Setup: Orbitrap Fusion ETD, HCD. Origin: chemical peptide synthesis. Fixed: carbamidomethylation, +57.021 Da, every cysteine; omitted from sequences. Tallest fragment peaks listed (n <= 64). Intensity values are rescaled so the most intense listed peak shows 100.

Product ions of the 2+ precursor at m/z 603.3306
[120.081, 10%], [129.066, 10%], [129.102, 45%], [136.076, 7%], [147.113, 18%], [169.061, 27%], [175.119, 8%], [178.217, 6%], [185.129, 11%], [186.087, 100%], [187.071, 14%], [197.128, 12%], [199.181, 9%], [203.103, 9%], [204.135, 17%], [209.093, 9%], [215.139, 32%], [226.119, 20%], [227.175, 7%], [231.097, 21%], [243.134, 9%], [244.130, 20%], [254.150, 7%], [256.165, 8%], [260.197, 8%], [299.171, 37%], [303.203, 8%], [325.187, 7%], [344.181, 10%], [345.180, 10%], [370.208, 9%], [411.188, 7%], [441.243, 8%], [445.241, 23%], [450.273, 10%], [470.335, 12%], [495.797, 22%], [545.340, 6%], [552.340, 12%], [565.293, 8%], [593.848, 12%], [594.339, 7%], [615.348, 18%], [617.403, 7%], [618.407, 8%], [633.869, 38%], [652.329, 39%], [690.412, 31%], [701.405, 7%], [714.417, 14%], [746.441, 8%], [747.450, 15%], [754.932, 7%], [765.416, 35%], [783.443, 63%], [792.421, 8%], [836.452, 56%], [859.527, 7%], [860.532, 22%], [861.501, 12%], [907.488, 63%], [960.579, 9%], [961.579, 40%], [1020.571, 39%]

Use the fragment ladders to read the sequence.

With m/z 603.3306 and charge 2+, the precursor has a neutral mass of 1204.647 Da.

y ions: C-terminus first, starting mass water plus a proton (19.018):
y1 147.113: +128.095 = K
y2 204.135: +57.022 = G
y3 303.203: +99.068 = V
y4 450.273: +147.070 = F
y5 565.293: +115.020 = D
y6 652.329: +87.036 = S
y7 765.416: +113.087 = L/I
y8 836.452: +71.036 = A
y9 907.488: +71.036 = A
y10 1020.571: +113.083 = L/I
Delta (MH+ - last y): 185.08 = a mass that would fit A + N, or G + Q

Beginning at a proton (1.007), read the b ions from the N-terminus:
b2 186.087: +185.080 = a mass that would fit A + N, or G + Q
b3 299.171: +113.084 = L/I
b4 370.208: +71.037 = A
b5 441.243: +71.035 = A

Partial sequence: [gap 185.080]LAALSDFVGK. Each L may be isoleucine.

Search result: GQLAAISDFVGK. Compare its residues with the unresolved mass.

GQ weighs 185.080, for the gap of 185.080.
Peptide mass: 1204.645 Da (calculated).

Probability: 0.99
Annotated peaks: 120.081: immonium F, 129.102: y1-H2O, 147.113: y1, 169.061: b2-NH3, 185.129: int(LA), 186.087: b2, 204.135: y2, 256.165: int(LAA), 299.171: b3, 303.203: y3, 370.208: b4, 441.243: b5, 445.241: y9-H2O^2+, 450.273: y4, 565.293: y5, 652.329: y6, 765.416: y7, 836.452: y8, 907.488: y9, 1020.571: y10